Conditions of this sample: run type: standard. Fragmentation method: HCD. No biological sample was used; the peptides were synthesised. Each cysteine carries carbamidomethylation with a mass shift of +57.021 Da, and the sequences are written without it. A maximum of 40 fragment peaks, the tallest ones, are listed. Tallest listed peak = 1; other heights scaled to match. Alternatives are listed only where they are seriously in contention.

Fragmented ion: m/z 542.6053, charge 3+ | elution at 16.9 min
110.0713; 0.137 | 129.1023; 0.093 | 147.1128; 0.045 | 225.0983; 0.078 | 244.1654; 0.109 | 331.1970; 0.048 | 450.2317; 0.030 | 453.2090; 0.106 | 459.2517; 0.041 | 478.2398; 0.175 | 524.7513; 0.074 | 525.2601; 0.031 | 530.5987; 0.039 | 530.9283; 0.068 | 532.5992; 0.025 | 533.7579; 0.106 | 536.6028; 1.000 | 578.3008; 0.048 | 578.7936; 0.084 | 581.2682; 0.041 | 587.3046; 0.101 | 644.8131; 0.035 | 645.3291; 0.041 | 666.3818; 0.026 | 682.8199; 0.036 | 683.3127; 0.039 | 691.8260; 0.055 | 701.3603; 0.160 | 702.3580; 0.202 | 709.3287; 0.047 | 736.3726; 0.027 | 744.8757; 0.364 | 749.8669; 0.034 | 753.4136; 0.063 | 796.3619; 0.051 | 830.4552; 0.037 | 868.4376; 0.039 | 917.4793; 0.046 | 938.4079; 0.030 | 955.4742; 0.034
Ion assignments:
y1 147.1128
y2 244.1654
y3 331.1970
y4 459.2517
y5 645.3291
y6 702.3580
y7 830.4552
y8 917.4793
y10++ 587.3046
y11++ 644.8131
y12++ 701.3603
y13++ 744.8757
b2 225.0983
b4 453.2090
b5 581.2682
b6 709.3287
b7 796.3619
b12++ 691.8260
y1-H2O 129.1023
y10-H2O++ 578.3008
y10-NH3++ 578.7936
b12-H2O++ 682.8199
b12-NH3++ 683.3127
p-H2O+++ 536.6028
immonium H 110.0713
Top candidate: HSLDQQSKGWQSPK [firm, 99%]
PTMs: none
Elemental formula: C70H108N22O23
Theoretical neutral mass: 1624.7958 Da
Error: -1.0 ppm
Cleavages seen: 13 of 13
Residues whose order the peaks leave open: none